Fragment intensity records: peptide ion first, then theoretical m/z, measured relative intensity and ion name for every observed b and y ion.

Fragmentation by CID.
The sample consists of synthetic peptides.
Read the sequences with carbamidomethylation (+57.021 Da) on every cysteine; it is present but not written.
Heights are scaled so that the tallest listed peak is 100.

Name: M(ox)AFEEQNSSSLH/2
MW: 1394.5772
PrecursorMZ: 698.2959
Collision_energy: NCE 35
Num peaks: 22
219.080 15 b2
269.161 4 y2
356.193 22 y3
366.148 43 b3
443.225 21 y4
451.204 9 y8(2+)
495.191 28 b4
530.257 44 y5
589.260 40 y10(2+)
624.233 37 b5
644.300 88 y6
752.292 12 b6
772.358 45 y7
866.335 21 b7
901.401 79 y8
953.367 13 b8
1030.444 100 y9
1040.399 10 b9
1127.431 3 b10
1177.512 77 y10
1240.515 15 b11
1248.549 5 y11

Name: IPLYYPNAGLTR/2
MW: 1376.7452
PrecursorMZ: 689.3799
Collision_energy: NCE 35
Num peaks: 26
211.144 7 b2
276.167 1 y2
316.180 1 y6(2+)
324.228 5 b3
364.706 1 y7(2+)
389.251 1 y3
446.238 7 y8(2+)
446.272 7 y4
487.292 12 b4
517.309 2 y5
527.769 1 y9(2+)
584.311 3 y10(2+)
631.352 3 y6
632.838 96 y11(2+)
650.355 23 b5
728.405 100 y7
747.408 1 b6
861.451 1 b7
891.468 68 y8
932.488 2 b8
989.509 1 b9
1054.532 48 y9
1102.593 1 b10
1167.616 24 y10
1203.641 1 b11
1264.668 3 y11

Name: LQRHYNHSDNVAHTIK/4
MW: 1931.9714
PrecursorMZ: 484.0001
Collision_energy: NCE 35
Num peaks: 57
147.113 4 y1
166.773 1 y4(3+)
179.108 1 b4(3+)
181.126 1 y3(2+)
223.475 3 y6(3+)
233.463 3 b5(3+)
242.150 2 b2
249.655 7 y4(2+)
260.197 2 y2
261.489 2 y7(3+)
268.159 3 b4(2+)
285.174 8 y5(2+)
317.163 2 b7(3+)
334.708 7 y6(2+)
346.174 2 b8(3+)
349.690 5 b5(2+)
361.245 10 y3
374.528 8 y10(3+)
384.516 19 b9(3+)
391.730 13 y7(2+)
398.251 5 b3
406.712 17 b6(2+)
412.542 6 y11(3+)
422.531 33 b10(3+)
449.243 13 y8(2+)
455.553 21 b11(3+)
466.897 20 y12(3+)
475.241 100 b7(2+)
492.759 5 y9(2+)
498.303 29 y4
512.583 3 y13(3+)
518.757 6 b8(2+)
524.919 9 b13(3+)
535.310 7 b4
558.601 26 b14(3+)
561.289 13 y10(2+)
564.617 9 y14(3+)
569.341 46 y5
576.271 29 b9(2+)
596.296 11 b15(3+)
607.303 10 y15(3+)
633.292 57 b10(2+)
668.409 16 y6
682.826 54 b11(2+)
698.373 3 b5
699.842 4 y12(2+)
718.345 18 b12(2+)
768.371 1 y13(2+)
782.452 5 y7
786.874 1 b13(2+)
812.416 3 b6
837.398 1 b14(2+)
846.422 1 y14(2+)
897.479 1 y8
910.451 1 y15(2+)
949.475 1 b7
984.511 1 y9

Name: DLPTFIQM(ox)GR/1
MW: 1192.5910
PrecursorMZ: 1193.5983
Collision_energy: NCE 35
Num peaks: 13
379.176 1 y3
427.219 1 b4
507.234 1 y4
574.287 1 b5
620.318 1 y5
687.371 1 b6
767.387 1 y6
815.430 1 b7
868.435 1 y7
962.465 1 b8
965.487 4 y8
1019.487 1 b9
1078.571 100 y9

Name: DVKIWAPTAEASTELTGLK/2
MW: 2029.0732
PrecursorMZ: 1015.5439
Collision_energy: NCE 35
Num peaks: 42
317.218 1 y3
343.198 2 b3
418.266 1 y4
456.282 11 b4
531.350 2 y5
556.293 1 b10(2+)
560.298 1 y11(2+)
635.327 1 b12(2+)
642.361 9 b5
659.348 1 y13(2+)
660.393 1 y6
713.398 24 b6
750.372 1 b14(2+)
761.440 2 y7
810.451 1 b7
844.449 1 y16(2+)
848.472 4 y8
857.438 1 b16(2+)
885.949 1 b17(2+)
908.496 16 y17(2+)
911.499 1 b8
919.509 6 y9
942.491 2 b18(2+)
958.030 30 y18(2+)
982.536 7 b9
1048.552 7 y10
1111.578 3 b10
1119.589 4 y11
1182.615 2 b11
1220.637 2 y12
1269.647 1 b12
1317.690 100 y13
1370.695 2 b13
1388.727 41 y14
1499.738 1 b14
1574.806 40 y15
1612.822 1 b15
1687.890 9 y16
1713.869 1 b16
1770.891 1 b17
1815.985 1 y17
1883.975 1 b18

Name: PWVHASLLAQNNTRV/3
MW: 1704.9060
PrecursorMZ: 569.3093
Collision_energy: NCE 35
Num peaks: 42
188.121 1 y3(2+)
245.143 1 y4(2+)
260.637 2 b4(2+)
274.187 8 y2
284.139 5 b2
296.156 3 b5(2+)
302.164 4 y5(2+)
339.672 9 b6(2+)
366.193 16 y6(2+)
375.235 14 y3
383.208 4 b3
396.214 32 b7(2+)
401.712 1 y7(2+)
452.756 65 b8(2+)
458.254 14 y8(2+)
488.274 100 b9(2+)
489.278 45 y4
514.796 3 y9(2+)
520.267 14 b4
552.303 84 b10(2+)
558.312 16 y10(2+)
591.304 5 b5
593.831 3 y11(2+)
603.321 80 y5
609.325 19 b11(2+)
662.360 3 y12(2+)
666.346 21 b12(2+)
678.336 9 b6
711.894 8 y13(2+)
716.870 7 b13(2+)
731.379 62 y6
791.420 30 b7
794.921 25 b14(2+)
802.417 55 y7
904.504 32 b8
915.501 10 y8
975.541 19 b9
1028.585 1 y9
1103.600 3 b10
1115.617 1 y10
1186.654 1 y11
1217.643 1 b11

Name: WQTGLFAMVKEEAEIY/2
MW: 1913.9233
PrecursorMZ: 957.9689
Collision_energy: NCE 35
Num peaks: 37
295.165 2 y2
315.145 5 b2
416.193 4 b3
424.208 2 y3
473.214 1 b4
495.245 3 y4
556.271 2 y9(2+)
586.298 10 b5
624.288 4 y5
646.329 1 b11(2+)
665.323 1 y11(2+)
710.850 6 b12(2+)
733.367 11 b6
746.369 9 b13(2+)
750.376 2 y13(2+)
753.330 8 y6
800.900 6 y14(2+)
804.404 11 b7
810.890 52 b14(2+)
864.929 4 y15(2+)
867.432 100 b15(2+)
881.425 23 y7
935.444 23 b8
980.494 10 y8
1034.513 25 b9
1111.534 12 y9
1162.608 6 b10
1182.571 11 y10
1291.650 5 b11
1329.640 13 y11
1420.693 17 b12
1442.724 1 y12
1491.730 10 b13
1499.745 5 y13
1600.793 10 y14
1620.773 13 b14
1733.857 1 b15

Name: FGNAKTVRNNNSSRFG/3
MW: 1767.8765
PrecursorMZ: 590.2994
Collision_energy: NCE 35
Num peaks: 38
190.108 1 y3(2+)
205.097 4 b2
223.108 3 y2
277.140 1 y5(2+)
310.164 1 b6(2+)
319.140 12 b3
334.162 1 y6(2+)
379.209 3 y3
390.177 7 b4
391.183 3 y7(2+)
437.748 5 b8(2+)
448.204 3 y8(2+)
466.241 7 y4
494.770 4 b9(2+)
518.272 10 b5
526.255 20 y9(2+)
551.791 4 b10(2+)
553.273 22 y5
575.789 25 y10(2+)
608.813 3 b11(2+)
619.320 4 b6
626.313 100 y11(2+)
652.329 5 b12(2+)
667.316 4 y6
690.361 89 y12(2+)
695.845 3 b13(2+)
718.388 3 b7
725.879 38 y13(2+)
773.895 2 b14(2+)
781.359 5 y7
782.901 23 y14(2+)
811.411 19 y15(2+)
847.430 2 b15(2+)
874.489 1 b8
895.402 6 y8
988.532 2 b9
1051.503 2 y9
1102.575 1 b10

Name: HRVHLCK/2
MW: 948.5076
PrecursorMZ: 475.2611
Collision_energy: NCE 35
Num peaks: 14
147.113 16 y1
279.147 1 y4(2+)
294.167 38 b2
307.143 1 y2
322.193 2 b5(2+)
328.681 6 y5(2+)
393.236 31 b3
402.208 7 b6(2+)
530.295 3 b4
557.286 31 y4
643.379 1 b5
656.355 51 y5
803.409 100 b6
812.456 1 y6

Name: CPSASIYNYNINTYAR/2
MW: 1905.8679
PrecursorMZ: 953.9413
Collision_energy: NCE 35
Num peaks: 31
345.123 4 b3
409.219 6 y3
416.160 7 b4
503.192 6 b5
510.267 11 y4
616.276 11 b6
624.310 40 y5
646.307 1 y10(2+)
702.849 2 y11(2+)
737.394 18 y6
746.365 2 y12(2+)
779.339 8 b7
825.400 6 y14(2+)
851.437 43 y7
873.926 10 y15(2+)
893.382 8 b8
1014.500 32 y8
1056.446 6 b9
1128.543 51 y9
1170.488 4 b10
1283.573 9 b11
1291.607 100 y10
1397.615 3 b12
1404.691 19 y11
1491.723 31 y12
1498.663 2 b13
1562.760 7 y13
1649.792 4 y14
1661.726 2 b14
1732.764 2 b15
1746.845 1 y15